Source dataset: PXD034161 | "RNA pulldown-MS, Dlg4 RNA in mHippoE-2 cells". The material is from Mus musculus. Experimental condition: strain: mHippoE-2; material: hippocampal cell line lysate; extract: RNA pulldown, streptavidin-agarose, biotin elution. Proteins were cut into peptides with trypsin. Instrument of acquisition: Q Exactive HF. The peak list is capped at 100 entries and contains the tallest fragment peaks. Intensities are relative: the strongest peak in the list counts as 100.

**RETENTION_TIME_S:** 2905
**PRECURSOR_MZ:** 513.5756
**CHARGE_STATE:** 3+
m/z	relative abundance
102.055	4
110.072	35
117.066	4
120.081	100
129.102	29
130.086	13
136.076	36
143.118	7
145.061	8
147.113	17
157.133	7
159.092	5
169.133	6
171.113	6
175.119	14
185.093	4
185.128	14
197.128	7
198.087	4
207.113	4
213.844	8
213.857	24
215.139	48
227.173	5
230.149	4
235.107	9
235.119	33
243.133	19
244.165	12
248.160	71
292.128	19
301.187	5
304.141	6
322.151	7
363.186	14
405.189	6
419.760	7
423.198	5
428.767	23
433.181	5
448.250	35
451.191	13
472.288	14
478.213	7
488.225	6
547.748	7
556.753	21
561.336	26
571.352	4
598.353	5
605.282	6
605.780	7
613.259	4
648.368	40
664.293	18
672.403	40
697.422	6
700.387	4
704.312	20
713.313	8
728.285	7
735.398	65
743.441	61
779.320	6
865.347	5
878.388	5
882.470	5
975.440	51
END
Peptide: IESPHPVDWDDTK, probability 99%
Modified residues: none
Calculated monoisotopic mass: 1537.7049 Da
Bond coverage: 12 of 12
Residues the ladder does not order: none
Assignments: 102.055 is E immonium; 110.072 is H immonium; 129.102 is y1-H2O; 130.086 is y1-NH3; 147.113 is y1; 159.092 is W immonium; 215.139 is a2; 230.149 is y2-H2O; 243.133 is b2; 248.160 is y2; 304.141 is internal SPH-H2O; 322.151 is internal SPH; 363.186 is y3; 451.191 is internal ESPH; 478.213 is y4; 488.225 is y8^2; 547.748 is y9-H2O^2; 556.753 is y9^2; 605.282 is y10^2; 605.780 is y10^2 M+1; 613.259 is internal PVDWD; 664.293 is y5; 704.312 is y12-H2O^2; 713.313 is y12^2; 728.285 is internal PVDWDD; 779.320 is y6; 878.388 is y7; 975.440 is y8